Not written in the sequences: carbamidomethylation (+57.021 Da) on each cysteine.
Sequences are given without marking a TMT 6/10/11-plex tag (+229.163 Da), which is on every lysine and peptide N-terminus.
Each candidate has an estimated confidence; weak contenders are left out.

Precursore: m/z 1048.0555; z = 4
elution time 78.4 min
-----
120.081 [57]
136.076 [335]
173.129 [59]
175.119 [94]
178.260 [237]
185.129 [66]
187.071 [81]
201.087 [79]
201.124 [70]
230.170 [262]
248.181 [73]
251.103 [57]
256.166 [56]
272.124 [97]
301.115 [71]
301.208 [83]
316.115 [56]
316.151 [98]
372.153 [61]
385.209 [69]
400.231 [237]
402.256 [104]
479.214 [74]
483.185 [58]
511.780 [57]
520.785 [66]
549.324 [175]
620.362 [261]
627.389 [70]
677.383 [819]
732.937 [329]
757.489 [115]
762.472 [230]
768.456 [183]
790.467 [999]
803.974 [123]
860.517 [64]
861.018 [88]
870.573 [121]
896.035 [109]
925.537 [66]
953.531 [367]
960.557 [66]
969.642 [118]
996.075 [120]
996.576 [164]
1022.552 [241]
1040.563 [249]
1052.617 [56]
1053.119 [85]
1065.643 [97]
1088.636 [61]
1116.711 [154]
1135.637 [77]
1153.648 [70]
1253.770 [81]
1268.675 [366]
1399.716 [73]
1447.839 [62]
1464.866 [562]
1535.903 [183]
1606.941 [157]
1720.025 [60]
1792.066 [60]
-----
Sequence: ATFAGLYSLDMGEEGDQAIAEALAAPNHFVLKPQR
Posterior probability: 99%
Molecular formula: C182[13C]8H296N46[15N]2O56S; Calculated monoisotopic mass: 4188.1720 Da; Cleavages seen: 26 of 34; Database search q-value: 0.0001; Protein: Glutathione synthetase (Gss, G3HAP7); Order not shown by the fragments: G12-A18, P26-N27, P33-Q34
Peaks accounted for: 120.081 (Imm-F) | 136.076 (Imm-Y) | 173.129 (int. SL-CO) | 175.119 (y1+) | 185.129 (int. AI) | 187.071 (int. GE) | 201.087 (int. AE) | 201.124 (int. SL) | 230.170 (whole tag) | 251.103 (int. YS) | 256.166 (int. AIA) | 272.124 (int. AEA) | 301.115 (int. GDQ) | 301.208 (b1+) | 316.115 (int. GEE) | 316.151 (int. SLD) | 372.153 (int. GDQA) | 385.209 (int. AIAE) | 400.231 (y3+) | 402.256 (b2+) | 479.214 (int. YSLD) | 549.324 (b3+) | 620.362 (b4+) | 627.389 (y8++) | 677.383 (b5+) | 732.937 (y10++) | 757.489 (y4+) | 762.472 (a6+) | 768.456 (y11++) | 790.467 (b6+) | 803.974 (y12++) | 860.517 (y13++) | 861.018 (y13++ isotope) | 870.573 (y5+) | 896.035 (y14++) | 925.537 (a7+) | 953.531 (b7+) | 960.557 (y15++) | 969.642 (y6+) | 996.075 (y16++) | 996.576 (y16++ isotope) | 1022.552 (b8-H2O+) | 1040.563 (b8+) | 1052.617 (y17++) | 1053.119 (y17++ isotope) | 1116.711 (y7+) | 1135.637 (b9-H2O+) | 1153.648 (b9+) | 1253.770 (y8+) | 1268.675 (b10+) | 1399.716 (b11+) | 1447.839 (y10-NH3+) | 1464.866 (y10+) | 1535.903 (y11+) | 1606.941 (y12+) | 1720.025 (y13+)

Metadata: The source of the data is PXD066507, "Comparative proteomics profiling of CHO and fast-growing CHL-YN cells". The sample is from Cricetulus griseus. RIPA lysis, DTT/iodoacetamide, SP3 cleanup, on-bead trypsin digestion, TMT10plex labelling, pooling, basic reversed-phase fractionation into 24 fractions; nanoLC C18 90 min gradient, Orbitrap Fusion Lumos, data-dependent top-15 HCD MS2. Sample conditions: tmt channels: CHO-K1-IgG cells, CHL-YN-IgG cells, lung tissue (triplicates); fraction: 24. The peptides come from proteins digested with trypsin. The instrument was Orbitrap Fusion Lumos, and the fragmentation method was HCD.